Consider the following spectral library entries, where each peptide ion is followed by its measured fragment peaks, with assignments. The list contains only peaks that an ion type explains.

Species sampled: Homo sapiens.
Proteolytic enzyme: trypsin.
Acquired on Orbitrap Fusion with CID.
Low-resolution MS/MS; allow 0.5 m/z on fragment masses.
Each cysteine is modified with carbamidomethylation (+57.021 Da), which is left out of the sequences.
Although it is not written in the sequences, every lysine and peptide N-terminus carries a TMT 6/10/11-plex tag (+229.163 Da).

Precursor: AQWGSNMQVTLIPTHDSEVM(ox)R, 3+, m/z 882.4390
429.36 12 b2
544.62 26 y9^2
601.24 9 y10^2
615.40 11 b3
637.32 7 y5
667.33 33 b10^2
672.45 8 b4
708.19 6 y12^2
759.35 7 b5
873.39 15 b6
1004.31 19 b7
1087.20 100 y9
1088.17 63 y9 M+1
1132.30 10 b8
1133.26 8 b8 M+1
1200.25 12 y10
1201.30 10 y10 M+1
1231.33 6 b9
1314.43 9 b10-H2O
1315.45 6 b10-H2O M+1
1558.83 12 b12
Posterior probability: 99%

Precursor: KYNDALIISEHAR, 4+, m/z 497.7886
356.84 11 y6^2
383.24 7 y3
413.34 6 y7^2
490.40 12 b4^2
512.18 4 y4
526.02 28 b5^2
563.00 4 y10^2
582.48 100 b6^2
599.25 32 y5
600.28 8 y5 M+1
639.04 74 b7^2
695.52 9 b8^2
712.31 15 y6
713.33 5 y6 M+1
Posterior probability: 99%